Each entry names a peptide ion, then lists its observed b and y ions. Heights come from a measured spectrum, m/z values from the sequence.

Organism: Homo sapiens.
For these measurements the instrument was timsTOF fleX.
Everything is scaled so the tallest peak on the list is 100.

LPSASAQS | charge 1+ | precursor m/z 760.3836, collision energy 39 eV
298.176;69 = b3+
456.245;91 = b5+
463.215;47 = y5+
527.282;68 = b6+
550.247;100 = y6+
647.299;69 = y7+
655.341;74 = b7+

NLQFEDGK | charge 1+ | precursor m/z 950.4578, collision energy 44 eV
319.161;65 = y3+
356.193;50 = b3+
448.204;59 = y4+
595.272;43 = y5+
632.304;100 = b5+
723.331;48 = y6+
747.331;76 = b6+
836.415;27 = y7+

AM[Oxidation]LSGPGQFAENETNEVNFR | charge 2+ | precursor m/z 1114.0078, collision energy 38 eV
436.230;12 = y3+
535.299;100 = y4+
630.292;47 = b7+
664.341;84 = y5+
778.384;64 = y6+
905.419;45 = b9+
1105.498;82 = b11+
1322.597;58 = y11+
1469.666;57 = y12+